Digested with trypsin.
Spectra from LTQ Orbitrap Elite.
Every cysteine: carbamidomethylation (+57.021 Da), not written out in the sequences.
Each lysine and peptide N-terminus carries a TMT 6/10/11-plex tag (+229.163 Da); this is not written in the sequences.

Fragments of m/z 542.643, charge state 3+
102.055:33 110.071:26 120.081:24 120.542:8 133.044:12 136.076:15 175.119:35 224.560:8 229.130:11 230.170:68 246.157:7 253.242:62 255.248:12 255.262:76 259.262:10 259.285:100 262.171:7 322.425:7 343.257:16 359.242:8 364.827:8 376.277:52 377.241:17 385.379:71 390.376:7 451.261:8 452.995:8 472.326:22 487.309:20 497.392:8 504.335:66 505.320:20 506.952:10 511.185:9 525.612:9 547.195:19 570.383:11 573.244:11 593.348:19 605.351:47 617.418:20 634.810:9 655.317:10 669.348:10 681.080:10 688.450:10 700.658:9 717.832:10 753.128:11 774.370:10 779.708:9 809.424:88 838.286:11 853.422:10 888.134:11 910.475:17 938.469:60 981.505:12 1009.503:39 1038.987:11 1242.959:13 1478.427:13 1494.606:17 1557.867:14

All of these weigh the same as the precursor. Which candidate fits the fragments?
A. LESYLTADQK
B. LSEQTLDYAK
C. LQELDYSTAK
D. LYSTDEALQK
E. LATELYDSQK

D, that is, LYSTDEALQK.

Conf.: 99%
Interpreted peaks: imm E (102.055), imm Y (136.076), cleaved tag (230.170), b1 (343.257), y1 (376.277), y2-NH3 (487.309), y2 (504.335), b3 (593.348), y3 (617.418), y4 (688.450), b5 (809.424), a6 (910.475), b6 (938.469), a7 (981.505), b7 (1009.503)